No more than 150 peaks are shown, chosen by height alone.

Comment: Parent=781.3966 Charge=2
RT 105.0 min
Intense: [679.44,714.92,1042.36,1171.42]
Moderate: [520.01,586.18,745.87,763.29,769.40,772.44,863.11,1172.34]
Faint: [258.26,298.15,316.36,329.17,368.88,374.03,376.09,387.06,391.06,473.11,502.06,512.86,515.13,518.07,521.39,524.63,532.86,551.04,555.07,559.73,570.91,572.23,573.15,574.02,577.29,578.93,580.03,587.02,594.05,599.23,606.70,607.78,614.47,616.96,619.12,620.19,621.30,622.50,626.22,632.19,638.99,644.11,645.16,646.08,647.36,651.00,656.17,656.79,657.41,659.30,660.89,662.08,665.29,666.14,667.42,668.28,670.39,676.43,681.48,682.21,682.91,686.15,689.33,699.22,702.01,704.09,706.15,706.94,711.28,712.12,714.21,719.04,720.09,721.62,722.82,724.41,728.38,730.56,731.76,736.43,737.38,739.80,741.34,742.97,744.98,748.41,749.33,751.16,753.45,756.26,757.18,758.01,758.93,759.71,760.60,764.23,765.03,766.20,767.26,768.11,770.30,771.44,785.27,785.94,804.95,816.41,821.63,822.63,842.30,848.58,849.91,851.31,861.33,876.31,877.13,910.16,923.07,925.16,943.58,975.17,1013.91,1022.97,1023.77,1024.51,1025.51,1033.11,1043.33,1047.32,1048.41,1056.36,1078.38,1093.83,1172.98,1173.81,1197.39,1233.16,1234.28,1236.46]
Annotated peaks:
b1 329.17
y3 391.06
b2 515.13
y4 520.01
y5 619.12
b4-18 668.28
b4 686.15
y6 720.09
a5 757.18
b5-17 768.11
p-18^2 772.44
b5 785.27
b6 842.30
y8 876.31
y8 13C 877.13
b8-18 1024.51
b8 1042.36
b8 13C 1043.33
y10 1047.32
y10 13C 1048.41
b9 1171.42
b9 13C 1172.34
Plausible peptides:
1. [+229.1629]-VWGNVGTVEWAD (confidence 99%)
Molecular formula: C69[13C]4H105N16[15N]O21; Error: +0.7 ppm; Bonds covered: 8 of 11; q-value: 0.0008; From protein: Heterogeneous nuclear ribonucleoprotein Q (SYNCRIP, O60506); Protein positions: 313-324

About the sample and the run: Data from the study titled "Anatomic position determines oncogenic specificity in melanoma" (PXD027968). Sample from Homo sapiens. Recorded for this sample: strain: WM3918; material: melanoma cells; genotype: CRKL overexpression; extract: anti-V5 immunoprecipitation; multiplexed groups: V5-tagged CRKL bait (6 replicates) and untagged CRKL control (5 replicates). Proteolytic enzyme: trypsin. The mass spectrometer used was Orbitrap Fusion Lumos, with CID as the fragmentation method. Expect fragment mass errors of up to 0.5 m/z.